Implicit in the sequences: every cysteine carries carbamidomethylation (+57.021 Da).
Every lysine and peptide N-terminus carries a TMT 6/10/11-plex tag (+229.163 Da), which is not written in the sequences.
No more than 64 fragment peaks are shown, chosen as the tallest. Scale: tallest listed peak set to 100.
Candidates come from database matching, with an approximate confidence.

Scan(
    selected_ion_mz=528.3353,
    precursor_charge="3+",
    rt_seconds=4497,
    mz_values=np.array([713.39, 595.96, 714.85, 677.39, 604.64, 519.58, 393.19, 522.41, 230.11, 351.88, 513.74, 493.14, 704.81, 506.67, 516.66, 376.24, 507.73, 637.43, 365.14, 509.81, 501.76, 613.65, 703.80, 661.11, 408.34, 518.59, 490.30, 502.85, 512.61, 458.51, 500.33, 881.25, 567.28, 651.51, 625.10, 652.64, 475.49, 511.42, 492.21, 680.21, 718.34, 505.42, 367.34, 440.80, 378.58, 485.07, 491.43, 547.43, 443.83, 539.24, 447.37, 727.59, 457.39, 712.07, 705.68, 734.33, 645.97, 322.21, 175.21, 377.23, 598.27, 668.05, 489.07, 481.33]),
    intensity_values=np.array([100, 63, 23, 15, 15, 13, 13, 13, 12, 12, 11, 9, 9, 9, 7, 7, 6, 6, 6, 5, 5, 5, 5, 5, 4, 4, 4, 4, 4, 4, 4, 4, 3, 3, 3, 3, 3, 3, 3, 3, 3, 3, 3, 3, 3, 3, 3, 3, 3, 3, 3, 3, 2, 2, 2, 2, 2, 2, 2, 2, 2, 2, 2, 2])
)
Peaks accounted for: y(1) = 376.24 | y(1) 13C = 377.23 | b(1) = 393.19 | precursor-18(3+) = 522.41 | y(6)(2+) = 595.96 | b(6)(2+) = 604.64
Peptide matches:
* YPNVFKK (prob. 99%)
Chemical formula: C68[13C]12H126N13[15N]3O16; Mass error: -0.7 ppm; Backbone bonds with an ion: 2 of 6; Species: Homo sapiens

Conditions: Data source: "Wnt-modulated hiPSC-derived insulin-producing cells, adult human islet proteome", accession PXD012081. Organism(s): Homo sapiens. Sample conditions: run type: fraction series; material: hiPSC-derived pancreatic endocrine cells and adult pancreatic islets (mixed in TMT pool); extract: basic pH reversed-phase peptide fraction. Protease for the digest: trypsin. Spectra were acquired by CID fragmentation; the instrument was Orbitrap Fusion. Fragment m/z values are accurate only to about 0.5.